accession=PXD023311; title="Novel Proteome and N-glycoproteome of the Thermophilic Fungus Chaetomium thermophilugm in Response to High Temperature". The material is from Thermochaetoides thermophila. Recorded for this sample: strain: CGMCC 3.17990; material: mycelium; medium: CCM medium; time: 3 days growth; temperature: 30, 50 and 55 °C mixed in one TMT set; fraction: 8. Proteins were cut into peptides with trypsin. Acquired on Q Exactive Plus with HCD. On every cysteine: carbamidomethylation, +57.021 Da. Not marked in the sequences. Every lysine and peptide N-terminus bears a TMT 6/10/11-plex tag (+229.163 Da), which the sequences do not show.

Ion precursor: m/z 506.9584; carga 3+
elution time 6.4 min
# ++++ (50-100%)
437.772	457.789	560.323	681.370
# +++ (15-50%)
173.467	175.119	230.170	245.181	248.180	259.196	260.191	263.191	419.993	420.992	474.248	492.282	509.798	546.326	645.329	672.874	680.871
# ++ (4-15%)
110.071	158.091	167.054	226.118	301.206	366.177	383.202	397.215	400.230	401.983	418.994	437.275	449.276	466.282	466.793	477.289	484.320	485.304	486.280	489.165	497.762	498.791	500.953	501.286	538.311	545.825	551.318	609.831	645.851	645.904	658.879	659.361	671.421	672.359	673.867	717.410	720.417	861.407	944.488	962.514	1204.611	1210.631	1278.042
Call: AKTDGSTPQR
Posterior probability: 0.99
Molecular formula: C58[13C]8H113N17[15N]2O21; Theoretical neutral mass: 1517.8567 Da; Mass error: -2.2 ppm; Explained intensity: 34%; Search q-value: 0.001; Species: Chaetomium thermophilum; Neutral mass: 1517.853 Da; Order not shown by the fragments: T3-D4, P8-Q9
Peaks accounted for: [(175.12, "y1"), (400.23, "y3"), (645.33, "y6"), (861.41, "y8"), (609.83, "y9^2"), (301.21, "b1"), (437.77, "b4^2"), (466.28, "b5^2"), (509.80, "b6^2"), (560.32, "b7^2"), (672.87, "b9^2"), (158.09, "y1-NH3"), (383.20, "y3-NH3"), (551.32, "b7-H2O^2"), (500.95, "precursor-H2O^3"), (230.17, "tag ion"), (501.29, "precursor-H2O^3 M+1")]